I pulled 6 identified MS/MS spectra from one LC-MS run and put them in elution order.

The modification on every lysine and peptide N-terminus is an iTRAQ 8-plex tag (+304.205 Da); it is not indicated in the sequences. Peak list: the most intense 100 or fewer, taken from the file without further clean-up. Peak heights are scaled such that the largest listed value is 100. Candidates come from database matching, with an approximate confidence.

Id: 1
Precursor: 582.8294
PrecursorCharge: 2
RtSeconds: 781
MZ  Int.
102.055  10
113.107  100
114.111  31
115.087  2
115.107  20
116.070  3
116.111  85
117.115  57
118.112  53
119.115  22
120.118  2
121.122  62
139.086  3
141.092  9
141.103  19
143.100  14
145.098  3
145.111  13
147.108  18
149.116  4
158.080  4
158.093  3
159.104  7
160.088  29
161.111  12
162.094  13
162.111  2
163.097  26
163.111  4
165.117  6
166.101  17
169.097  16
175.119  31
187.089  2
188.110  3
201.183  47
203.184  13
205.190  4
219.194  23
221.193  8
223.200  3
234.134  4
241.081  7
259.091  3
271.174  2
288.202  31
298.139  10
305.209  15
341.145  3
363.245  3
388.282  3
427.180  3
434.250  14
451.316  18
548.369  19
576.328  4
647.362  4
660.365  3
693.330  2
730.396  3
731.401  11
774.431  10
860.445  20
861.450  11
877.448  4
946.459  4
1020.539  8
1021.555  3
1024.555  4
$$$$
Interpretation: EAAATEIR
Certainty: very strong, 99%
Precursor mass error: -0.9 ppm | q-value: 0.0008 | Measured neutral mass: 1163.644 Da | Order taken from the database: T5-E6
Peak labels:
102.055 E immonium
113.107 tag reporter
114.111 tag reporter
115.107 tag reporter
116.111 tag reporter
117.115 tag reporter
118.112 tag reporter
119.115 tag reporter
120.118 tag reporter
121.122 tag reporter
158.093 y1-NH3
175.119 y1
271.174 y2-NH3
288.202 y2
305.209 intact tag
434.250 b1
576.328 b3
647.362 b4
660.365 y6
730.396 b5-H2O
731.401 y7
877.448 b6

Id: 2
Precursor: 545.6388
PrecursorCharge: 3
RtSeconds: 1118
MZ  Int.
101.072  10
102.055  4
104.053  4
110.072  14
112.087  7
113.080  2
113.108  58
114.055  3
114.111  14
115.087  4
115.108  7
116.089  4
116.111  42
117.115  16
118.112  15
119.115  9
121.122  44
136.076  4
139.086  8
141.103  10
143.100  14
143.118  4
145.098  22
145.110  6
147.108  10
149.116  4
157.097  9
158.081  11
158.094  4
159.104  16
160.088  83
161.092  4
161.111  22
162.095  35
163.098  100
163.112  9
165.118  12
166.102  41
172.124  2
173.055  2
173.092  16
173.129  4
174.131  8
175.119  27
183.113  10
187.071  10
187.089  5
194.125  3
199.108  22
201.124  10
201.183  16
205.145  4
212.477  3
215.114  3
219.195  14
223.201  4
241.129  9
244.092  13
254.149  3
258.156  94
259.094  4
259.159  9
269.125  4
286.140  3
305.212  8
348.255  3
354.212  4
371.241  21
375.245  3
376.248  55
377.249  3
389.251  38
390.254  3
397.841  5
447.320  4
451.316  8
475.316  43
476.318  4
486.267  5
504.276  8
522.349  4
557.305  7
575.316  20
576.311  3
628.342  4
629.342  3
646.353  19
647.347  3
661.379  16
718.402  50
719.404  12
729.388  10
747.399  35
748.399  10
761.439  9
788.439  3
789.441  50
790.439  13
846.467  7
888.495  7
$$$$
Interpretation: AVADGAVTAADLTR
Certainty: very strong, 99%
Precursor mass error: +0.2 ppm | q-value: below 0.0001 | Measured neutral mass: 1633.895 Da | Order taken from the database: A3-D4, L12-T13
Peak labels:
112.087 R-NH3 immonium
113.108 tag reporter
114.111 tag reporter
115.108 tag reporter
116.111 tag reporter
117.115 tag reporter
118.112 tag reporter
119.115 tag reporter
121.122 tag reporter
145.098 internal TA-CO
158.094 y1-NH3
173.055 internal DG
173.092 internal TA
173.129 internal VT-CO
175.119 y1
183.113 internal VT-H2O
187.071 internal AD
201.124 internal VT
244.092 internal ADG
258.156 y2-H2O
259.159 y2-H2O M+1
286.140 internal VAD
305.212 intact tag
348.255 a1
371.241 y3-H2O
376.248 b1
377.249 b1 M+1
389.251 y3
390.254 y3 M+1
447.320 a2
475.316 b2
476.318 b2 M+1
486.267 y4-H2O
504.276 y4
557.305 y5-H2O
575.316 y5
628.342 y6-H2O
629.342 y6-H2O M+1
646.353 y6
661.379 b4
718.402 b5
719.404 b5 M+1
729.388 y7-H2O
747.399 y7
748.399 y7 M+1
789.441 b6
790.439 b6 M+1
846.467 y8
888.495 b7

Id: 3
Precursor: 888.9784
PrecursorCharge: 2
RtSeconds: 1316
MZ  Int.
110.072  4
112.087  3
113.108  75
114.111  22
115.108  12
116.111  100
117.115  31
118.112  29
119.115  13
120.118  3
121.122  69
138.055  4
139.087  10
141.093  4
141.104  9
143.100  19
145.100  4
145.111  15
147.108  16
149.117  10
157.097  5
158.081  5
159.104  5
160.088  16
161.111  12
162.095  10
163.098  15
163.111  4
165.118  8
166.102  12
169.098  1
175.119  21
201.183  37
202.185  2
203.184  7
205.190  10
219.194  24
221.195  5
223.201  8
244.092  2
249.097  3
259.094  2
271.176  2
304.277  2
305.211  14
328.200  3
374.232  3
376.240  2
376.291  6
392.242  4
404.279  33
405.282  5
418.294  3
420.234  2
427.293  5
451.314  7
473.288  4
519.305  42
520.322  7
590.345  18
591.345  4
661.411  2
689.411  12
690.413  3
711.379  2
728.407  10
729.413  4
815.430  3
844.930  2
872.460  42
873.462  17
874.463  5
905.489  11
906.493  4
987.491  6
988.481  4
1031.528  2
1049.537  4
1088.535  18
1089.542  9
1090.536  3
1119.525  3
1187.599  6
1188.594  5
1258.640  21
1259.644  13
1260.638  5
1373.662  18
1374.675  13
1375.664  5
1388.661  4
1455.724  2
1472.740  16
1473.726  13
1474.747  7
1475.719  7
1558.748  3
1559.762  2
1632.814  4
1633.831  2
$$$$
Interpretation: VDAVTDGSPASGAGLR
Certainty: strong, 90%
Precursor mass error: +5.7 ppm | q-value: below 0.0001 | Measured neutral mass: 1775.942 Da | Order taken from the database: P9-S11, G12-L15
Peak labels:
112.087 R-NH3 immonium
113.108 tag reporter
114.111 tag reporter
115.108 tag reporter
116.111 tag reporter
117.115 tag reporter
118.112 tag reporter
119.115 tag reporter
120.118 tag reporter
121.122 tag reporter
175.119 y1
271.176 y2-NH3
305.211 intact tag
328.200 y3-NH3
376.291 a1
404.279 b1
405.282 b1 M+1
473.288 y5
519.305 b2
590.345 b3
591.345 b3 M+1
689.411 b4
690.413 b4 M+1
711.379 y8-NH3
728.407 y8
729.413 y8 M+1
815.430 y9
872.460 y10
873.462 y10 M+1
874.463 y10 M+2
905.489 b6
906.493 b6 M+1
987.491 y11
1031.528 b8-H2O
1049.537 b8
1088.535 y12
1089.542 y12 M+1
1090.536 y12 M+2
1187.599 y13
1188.594 y13 M+1
1258.640 y14
1259.644 y14 M+1
1260.638 y14 M+2
1373.662 y15
1374.675 y15 M+1

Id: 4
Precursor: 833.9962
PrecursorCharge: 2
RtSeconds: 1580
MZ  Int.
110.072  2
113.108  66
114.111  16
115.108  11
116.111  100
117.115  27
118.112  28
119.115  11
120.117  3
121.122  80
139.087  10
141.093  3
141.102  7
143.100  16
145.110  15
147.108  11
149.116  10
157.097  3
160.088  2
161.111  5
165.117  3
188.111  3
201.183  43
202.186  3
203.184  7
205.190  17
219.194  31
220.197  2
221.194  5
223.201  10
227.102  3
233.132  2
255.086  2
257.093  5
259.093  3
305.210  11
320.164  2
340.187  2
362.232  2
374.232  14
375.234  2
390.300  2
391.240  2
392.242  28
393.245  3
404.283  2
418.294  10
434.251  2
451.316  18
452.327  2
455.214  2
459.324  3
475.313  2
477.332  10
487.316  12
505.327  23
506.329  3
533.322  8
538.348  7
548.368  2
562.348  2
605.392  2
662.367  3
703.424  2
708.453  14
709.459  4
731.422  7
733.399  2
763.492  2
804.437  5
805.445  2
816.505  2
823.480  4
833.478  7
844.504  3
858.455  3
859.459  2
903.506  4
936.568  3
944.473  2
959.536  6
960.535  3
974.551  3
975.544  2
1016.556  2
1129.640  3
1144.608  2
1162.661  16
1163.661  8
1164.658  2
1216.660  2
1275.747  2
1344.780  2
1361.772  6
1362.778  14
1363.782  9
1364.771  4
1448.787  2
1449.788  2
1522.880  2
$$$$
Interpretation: SLPEIDGLSK
Certainty: very strong, 99%
Precursor mass error: +1.0 ppm | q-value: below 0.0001 | Measured neutral mass: 1665.978 Da | Order taken from the database: P3-E4
Peak labels:
113.108 tag reporter
114.111 tag reporter
115.108 tag reporter
116.111 tag reporter
117.115 tag reporter
118.112 tag reporter
119.115 tag reporter
120.117 tag reporter
121.122 tag reporter
305.210 intact tag
340.187 internal LPE
392.242 b1
393.245 b1 M+1
451.316 y1
455.214 internal PEID
477.332 a2
487.316 b2-H2O
505.327 b2
506.329 b2 M+1
538.348 y2
703.424 a4
708.453 y4
709.459 y4 M+1
731.422 b4
823.480 y5
844.504 b5
936.568 y6
959.536 b6
960.535 b6 M+1
1016.556 b7
1129.640 b8
1162.661 y8
1163.661 y8 M+1
1164.658 y8 M+2
1216.660 b9
1275.747 y9
Apparently also in the isolation window: LDEAAVALQK (2+), giving b2 533.322, b3 662.367, b4 733.399, y4 763.492, b5 804.437, b6 903.506

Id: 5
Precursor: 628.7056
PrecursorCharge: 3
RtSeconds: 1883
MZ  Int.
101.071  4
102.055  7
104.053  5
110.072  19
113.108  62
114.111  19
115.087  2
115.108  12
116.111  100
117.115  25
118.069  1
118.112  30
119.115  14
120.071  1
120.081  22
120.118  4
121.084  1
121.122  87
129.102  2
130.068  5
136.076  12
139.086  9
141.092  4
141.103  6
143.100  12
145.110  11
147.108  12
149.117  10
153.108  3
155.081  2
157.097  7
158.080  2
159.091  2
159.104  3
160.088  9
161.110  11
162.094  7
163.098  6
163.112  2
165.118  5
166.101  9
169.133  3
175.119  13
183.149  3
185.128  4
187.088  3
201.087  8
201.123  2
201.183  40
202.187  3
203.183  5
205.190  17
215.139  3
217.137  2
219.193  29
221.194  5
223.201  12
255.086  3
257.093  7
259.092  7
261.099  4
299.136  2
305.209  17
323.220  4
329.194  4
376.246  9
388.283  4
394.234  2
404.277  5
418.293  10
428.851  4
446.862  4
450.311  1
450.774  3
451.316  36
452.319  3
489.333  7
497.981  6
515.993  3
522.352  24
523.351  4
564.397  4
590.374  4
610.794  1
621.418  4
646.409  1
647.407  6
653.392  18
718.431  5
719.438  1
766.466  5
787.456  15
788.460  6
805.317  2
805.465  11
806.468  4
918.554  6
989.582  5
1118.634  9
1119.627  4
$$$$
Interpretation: AITGASLAEIMAK
Certainty: very strong, 99%
Precursor mass error: -3.3 ppm | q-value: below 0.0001 | Measured neutral mass: 1883.095 Da | Order taken from the database: none
Peak labels:
102.055 E immonium
104.053 M immonium
113.108 tag reporter
114.111 tag reporter
115.108 tag reporter
116.111 tag reporter
117.115 tag reporter
118.112 tag reporter
119.115 tag reporter
120.118 tag reporter
121.122 tag reporter
305.209 intact tag
376.246 b1
451.316 y1
452.319 y1 M+1
489.333 b2
522.352 y2
523.351 y2 M+1
590.374 b3
647.407 b4
653.392 y3
718.431 b5
719.438 b5 M+1
766.466 y4
787.456 b6-H2O
788.460 b6-H2O M+1
805.465 b6
806.468 b6 M+1
918.554 b7
989.582 b8
1118.634 b9

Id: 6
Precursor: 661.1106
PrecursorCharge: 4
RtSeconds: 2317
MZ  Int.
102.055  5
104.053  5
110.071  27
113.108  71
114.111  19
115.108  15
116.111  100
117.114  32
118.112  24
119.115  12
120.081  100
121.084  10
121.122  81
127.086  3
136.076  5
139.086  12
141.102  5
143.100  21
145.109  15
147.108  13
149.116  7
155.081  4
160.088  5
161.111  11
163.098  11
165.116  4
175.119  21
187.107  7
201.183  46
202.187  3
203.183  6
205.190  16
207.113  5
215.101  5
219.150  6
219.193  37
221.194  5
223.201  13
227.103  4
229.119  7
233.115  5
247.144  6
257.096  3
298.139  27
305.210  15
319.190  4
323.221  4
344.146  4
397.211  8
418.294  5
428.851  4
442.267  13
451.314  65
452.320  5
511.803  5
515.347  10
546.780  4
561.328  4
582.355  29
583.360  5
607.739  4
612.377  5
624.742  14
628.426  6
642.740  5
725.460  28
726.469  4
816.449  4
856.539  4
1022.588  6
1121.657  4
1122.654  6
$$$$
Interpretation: HLGIPEAVFVEDVDSFMK
Certainty: strong, 90%
Precursor mass error: +1.9 ppm | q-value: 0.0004 | Measured neutral mass: 2640.413 Da | Order taken from the database: L2-G3, P5-A7, F9-D14, S15-F16
Peak labels:
102.055 E immonium
104.053 M immonium
110.071 H immonium
113.108 tag reporter
114.111 tag reporter
115.108 tag reporter
116.111 tag reporter
117.114 tag reporter
118.112 tag reporter
119.115 tag reporter
121.122 tag reporter
298.139 internal PEA
305.210 intact tag
442.267 b1
451.314 y1
452.320 y1 M+1
511.803 b7 2+
561.328 b8 2+
582.355 y2
583.360 y2 M+1
612.377 b3
725.460 b4
726.469 b4 M+1
816.449 y4
1022.588 b7
1121.657 b8
1122.654 b8 M+1

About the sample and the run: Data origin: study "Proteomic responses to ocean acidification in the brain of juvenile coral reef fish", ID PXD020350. Taxon: Acanthochromis polyacanthus. Experimental condition: material: whole brain; time: juvenile, 5 weeks old; extract: protein, tryptic peptides, SCX fractionated; mixed channels: control and elevated CO2 (short-term, long-term, inter-generational) for sensitive and tolerant parental phenotypes. Digest: trypsin. The spectra were recorded on Q Exactive HF.